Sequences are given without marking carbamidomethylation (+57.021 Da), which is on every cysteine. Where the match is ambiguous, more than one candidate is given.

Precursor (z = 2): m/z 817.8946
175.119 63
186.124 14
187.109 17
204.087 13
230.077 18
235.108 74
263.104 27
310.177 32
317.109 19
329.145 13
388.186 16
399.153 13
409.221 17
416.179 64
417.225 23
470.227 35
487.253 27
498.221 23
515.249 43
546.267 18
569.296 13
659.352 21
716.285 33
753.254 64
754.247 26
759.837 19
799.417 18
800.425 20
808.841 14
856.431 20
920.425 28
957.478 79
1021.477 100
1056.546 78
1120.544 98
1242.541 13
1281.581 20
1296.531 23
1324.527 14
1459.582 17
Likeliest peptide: VSDNVVTNM[Oxidation]LENQR, 99%
Modified residues: oxidation on M9
Molecular formula: C65H111N21O26S
Monoisotopic mass: 1633.7730 Da
Precursor mass error: +1.0 ppm
Share of listed intensity explained: 62%
Bond coverage: 9 of 13
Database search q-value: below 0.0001
Protein match: Fatty acid synthase (O01678)
Taxon: Bombyx mori
Observed mass: 1633.775 Da
Peaks accounted for:
175.119 63 y1
186.124 14 unassigned
187.109 17 b2
204.087 13 unassigned
230.077 18 int DN
235.108 74 unassigned
263.104 27 unassigned
310.177 32 unassigned
317.109 19 int SDN
329.145 13 int DNV
388.186 16 a4
399.153 13 b4-NH3
409.221 17 unassigned
416.179 64 b4
417.225 23 y3
470.227 35 unassigned
487.253 27 a5
498.221 23 b5-NH3
515.249 43 b5
546.267 18 y4
569.296 13 unassigned
659.352 21 y5
716.285 33 unassigned
753.254 64 unassigned
754.247 26 unassigned
759.837 19 y13-NH3^2+
799.417 18 unassigned
800.425 20 unassigned
808.841 14 unassigned
856.431 20 y7-CH4SO
920.425 28 y7
957.478 79 y8-CH4SO
1021.477 100 y8
1056.546 78 y9-CH4SO
1120.544 98 y9
1242.541 13 unassigned
1281.581 20 unassigned
1296.531 23 unassigned
1324.527 14 unassigned
1459.582 17 unassigned

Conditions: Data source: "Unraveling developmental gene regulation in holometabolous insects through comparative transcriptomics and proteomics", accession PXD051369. Sample source (organism): Bombyx mori. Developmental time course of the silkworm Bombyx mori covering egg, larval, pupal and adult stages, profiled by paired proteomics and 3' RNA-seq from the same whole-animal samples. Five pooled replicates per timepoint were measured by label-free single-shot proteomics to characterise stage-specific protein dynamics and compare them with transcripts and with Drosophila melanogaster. Experimental condition: material: whole animal; time: pupa, day 3 post-pupation; stage: pupa. The digest was prepared with trypsin. Measured on Orbitrap Exploris 480 (HCD).